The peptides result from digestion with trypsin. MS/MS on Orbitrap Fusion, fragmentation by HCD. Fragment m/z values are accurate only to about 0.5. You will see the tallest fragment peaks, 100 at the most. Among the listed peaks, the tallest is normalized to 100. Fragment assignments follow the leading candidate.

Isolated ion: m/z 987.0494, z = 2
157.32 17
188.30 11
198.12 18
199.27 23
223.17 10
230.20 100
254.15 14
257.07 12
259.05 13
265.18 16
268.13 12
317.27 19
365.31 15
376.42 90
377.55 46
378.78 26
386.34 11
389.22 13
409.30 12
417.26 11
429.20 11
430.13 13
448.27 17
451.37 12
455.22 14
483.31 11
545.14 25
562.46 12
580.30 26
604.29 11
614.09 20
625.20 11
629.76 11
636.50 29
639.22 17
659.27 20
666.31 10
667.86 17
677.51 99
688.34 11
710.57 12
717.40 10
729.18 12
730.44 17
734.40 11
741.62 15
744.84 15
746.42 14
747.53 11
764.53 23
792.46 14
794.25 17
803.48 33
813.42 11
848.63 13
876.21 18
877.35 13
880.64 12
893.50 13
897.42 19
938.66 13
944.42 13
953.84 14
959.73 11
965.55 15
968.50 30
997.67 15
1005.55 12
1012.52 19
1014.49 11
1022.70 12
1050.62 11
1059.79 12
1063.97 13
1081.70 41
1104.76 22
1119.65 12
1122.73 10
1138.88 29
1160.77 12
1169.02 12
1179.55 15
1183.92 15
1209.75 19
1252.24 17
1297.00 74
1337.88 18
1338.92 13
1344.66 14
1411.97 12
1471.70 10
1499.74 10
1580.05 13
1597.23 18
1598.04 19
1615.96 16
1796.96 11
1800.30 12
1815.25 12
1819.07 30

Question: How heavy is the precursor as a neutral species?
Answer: The value is 1972.084 Da, the product of (m/z − 1.00728) and 2.

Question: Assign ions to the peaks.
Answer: y1 +K[TMT6plex] (376.42), y3 +FL (636.50), y4 +Q (764.53), y9 (1297.00), y10 +D (1411.97), b2 +[TMT6plex]-FA (448.27), b3 +N (562.46), b4 +D (677.51), b5 +G (734.40), b7 +SF (968.50), b8 +L (1081.70), b9 +Q (1209.75), b10 +Q (1337.88), b5-NH3 (717.40), b6-H2O (803.48), b12-H2O or y12-NH3 (1580.05), b10 iso1 (1338.92)

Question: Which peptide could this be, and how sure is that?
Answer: [TMT6plex]-FANDGSFLQQFLK[TMT6plex] (firm, 99%)

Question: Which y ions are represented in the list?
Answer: y1, y3, y4, y9 and y10.

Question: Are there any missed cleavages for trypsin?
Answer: There are none.

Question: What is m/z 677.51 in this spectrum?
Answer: mz=677.51; ion=b4; description=the first 4 residues (FAND), charge 1+

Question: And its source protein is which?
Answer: SURP and G-patch domain-containing protein 1 (SUGP1, Q8IWZ8), residues 83 to 95.